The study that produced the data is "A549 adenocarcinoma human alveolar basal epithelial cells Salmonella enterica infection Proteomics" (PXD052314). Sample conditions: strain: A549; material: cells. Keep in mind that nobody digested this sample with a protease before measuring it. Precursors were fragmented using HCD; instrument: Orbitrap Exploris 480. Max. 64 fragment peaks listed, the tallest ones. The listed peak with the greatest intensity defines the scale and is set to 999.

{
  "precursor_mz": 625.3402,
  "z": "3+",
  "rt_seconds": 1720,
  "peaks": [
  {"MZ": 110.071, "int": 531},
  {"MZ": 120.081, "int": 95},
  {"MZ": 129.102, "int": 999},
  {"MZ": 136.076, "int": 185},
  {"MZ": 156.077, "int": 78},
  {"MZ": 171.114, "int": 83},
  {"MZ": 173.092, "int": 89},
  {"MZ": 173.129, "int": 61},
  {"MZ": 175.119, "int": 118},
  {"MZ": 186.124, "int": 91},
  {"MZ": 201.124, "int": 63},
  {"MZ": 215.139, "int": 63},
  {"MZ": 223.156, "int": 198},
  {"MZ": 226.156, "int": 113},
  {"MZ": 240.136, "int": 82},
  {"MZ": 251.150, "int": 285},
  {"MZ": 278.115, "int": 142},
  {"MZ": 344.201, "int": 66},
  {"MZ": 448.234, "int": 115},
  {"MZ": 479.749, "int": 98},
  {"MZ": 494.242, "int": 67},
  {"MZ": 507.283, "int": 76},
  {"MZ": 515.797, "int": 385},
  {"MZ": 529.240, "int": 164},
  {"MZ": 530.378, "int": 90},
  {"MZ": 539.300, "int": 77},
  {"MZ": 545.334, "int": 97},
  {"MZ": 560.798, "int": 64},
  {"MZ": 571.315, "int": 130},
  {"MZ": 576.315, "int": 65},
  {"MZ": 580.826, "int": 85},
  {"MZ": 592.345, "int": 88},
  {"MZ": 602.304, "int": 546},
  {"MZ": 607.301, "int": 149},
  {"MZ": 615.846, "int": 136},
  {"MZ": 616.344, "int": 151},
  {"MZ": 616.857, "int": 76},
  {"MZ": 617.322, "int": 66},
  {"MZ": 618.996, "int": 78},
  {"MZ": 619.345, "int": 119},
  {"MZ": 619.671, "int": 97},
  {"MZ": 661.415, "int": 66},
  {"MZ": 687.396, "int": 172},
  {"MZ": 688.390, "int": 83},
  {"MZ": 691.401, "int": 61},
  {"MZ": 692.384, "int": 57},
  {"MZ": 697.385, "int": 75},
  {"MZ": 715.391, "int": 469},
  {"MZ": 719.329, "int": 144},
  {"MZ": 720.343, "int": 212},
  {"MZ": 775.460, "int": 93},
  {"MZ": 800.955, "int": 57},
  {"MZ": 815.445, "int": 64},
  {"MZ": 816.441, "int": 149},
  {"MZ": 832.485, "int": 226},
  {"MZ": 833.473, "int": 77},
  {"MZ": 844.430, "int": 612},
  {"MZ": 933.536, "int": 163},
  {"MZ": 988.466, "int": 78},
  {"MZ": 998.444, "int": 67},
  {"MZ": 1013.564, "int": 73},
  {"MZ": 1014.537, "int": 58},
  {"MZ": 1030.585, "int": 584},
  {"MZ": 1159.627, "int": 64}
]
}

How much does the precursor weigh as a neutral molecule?
1872.999 Da = 3 × (m/z − 1.00728).

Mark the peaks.
136.076 Y immonium
171.114 int GI
175.119 y1
448.234 b4
507.283 y9-17^2
515.797 y9^2
530.378 y4
571.315 y10-18^2
602.304 b6
607.301 b12^2
619.345 precursor-18^3
619.671 precursor-17^3
661.415 y5
687.396 a7
697.385 b7-18
715.391 b7
775.460 y6
815.445 y7-17
816.441 a8
832.485 y7
844.430 b8
933.536 y8
1013.564 y9-17
1030.585 y9
1159.627 y10

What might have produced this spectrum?
- RAYGPGIEPTGNMVKKR (99%)